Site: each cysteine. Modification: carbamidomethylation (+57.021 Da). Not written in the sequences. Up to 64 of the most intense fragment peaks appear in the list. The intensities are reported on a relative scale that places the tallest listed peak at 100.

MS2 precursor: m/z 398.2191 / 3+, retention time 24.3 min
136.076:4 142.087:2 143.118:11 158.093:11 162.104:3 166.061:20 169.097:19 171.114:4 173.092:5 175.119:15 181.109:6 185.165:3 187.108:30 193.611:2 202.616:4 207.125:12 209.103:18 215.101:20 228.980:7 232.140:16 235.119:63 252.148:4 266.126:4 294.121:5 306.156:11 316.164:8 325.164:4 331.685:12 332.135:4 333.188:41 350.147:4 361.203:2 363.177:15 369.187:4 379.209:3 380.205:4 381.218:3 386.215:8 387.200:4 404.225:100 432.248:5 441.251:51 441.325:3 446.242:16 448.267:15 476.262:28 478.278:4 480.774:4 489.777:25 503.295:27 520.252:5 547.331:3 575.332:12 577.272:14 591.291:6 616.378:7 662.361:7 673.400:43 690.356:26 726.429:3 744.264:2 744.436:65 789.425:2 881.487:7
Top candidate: VDPHAGLVATGR (prob. 0.99)
PTMs: none
Cleavages seen: 10 of 11
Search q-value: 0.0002
Observed mass: 1191.635 Da
Residues the ladder does not order: V1-D2
Peaks accounted for: y4 at 404.225, y8 at 744.436, PH internal at 235.119, y9^2 at 441.251, y7 at 673.400, y3 at 333.188, a2 at 187.108, PHAGL internal at 476.262, y5 at 503.295, b7 at 690.356, y10^2 at 489.777, b2 at 215.101, HA internal at 209.103, y2 at 232.140, y1 at 175.119, PHAG internal at 363.177, b6 at 577.272, PH-CO internal at 207.125, PHAGLV internal at 575.332, PHA internal at 306.156, y1-NH3 at 158.093, GL-CO internal at 143.118, y3-NH3 at 316.164, y4-H2O at 386.215, y9 at 881.487, a7 at 662.361, y6 at 616.378, HA-CO internal at 181.109, y9-H2O^2 at 432.248, AT internal at 173.092, b5 at 520.252, y10-H2O^2 at 480.774, y4-NH3 at 387.200, DPH internal at 350.147, HAG internal at 266.126, y4^2 at 202.616, y5^2 at 252.148, GL internal at 171.114, y8-H2O at 726.429, HAGL internal at 379.209, y4-H2O^2 at 193.611, b8 at 789.425

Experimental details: Sample details: organism: Metallosphaera javensis and Candidatus Micrarchaeota ARM-1; material: whole cells; treatment: co-culture with symbiont ARM-1. Proteolysis was carried out with trypsin. The measurements used Orbitrap Exploris 480 as the mass spectrometer and HCD for fragmentation.